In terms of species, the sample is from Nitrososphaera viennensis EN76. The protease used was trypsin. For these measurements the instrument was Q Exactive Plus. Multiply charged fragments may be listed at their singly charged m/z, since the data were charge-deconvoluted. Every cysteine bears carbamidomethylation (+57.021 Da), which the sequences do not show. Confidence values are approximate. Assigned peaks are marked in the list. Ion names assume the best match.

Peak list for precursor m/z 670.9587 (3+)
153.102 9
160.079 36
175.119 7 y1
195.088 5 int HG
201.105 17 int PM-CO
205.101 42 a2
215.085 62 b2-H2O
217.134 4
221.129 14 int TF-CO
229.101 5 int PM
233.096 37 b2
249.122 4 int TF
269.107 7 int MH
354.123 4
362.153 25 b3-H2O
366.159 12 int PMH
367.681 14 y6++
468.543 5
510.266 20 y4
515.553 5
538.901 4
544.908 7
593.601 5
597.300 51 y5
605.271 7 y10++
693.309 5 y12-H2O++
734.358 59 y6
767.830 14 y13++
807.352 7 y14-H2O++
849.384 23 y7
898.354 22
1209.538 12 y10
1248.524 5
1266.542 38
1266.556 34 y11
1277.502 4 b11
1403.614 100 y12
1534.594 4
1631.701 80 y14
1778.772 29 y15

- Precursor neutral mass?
  It comes to 2009.854 Da, via (m/z − 1.00728) × 3.

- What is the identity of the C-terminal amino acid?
  It is arginine (R).

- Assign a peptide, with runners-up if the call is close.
  MTFPMHGSCIDHSSFTR
Reliability: 99%

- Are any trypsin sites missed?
  None.

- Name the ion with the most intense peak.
  At m/z 1403.614 the ion is y12, which denotes the last 12 residues (HGSCIDHSSFTR), charge 1+.

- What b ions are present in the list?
  b2 and b11.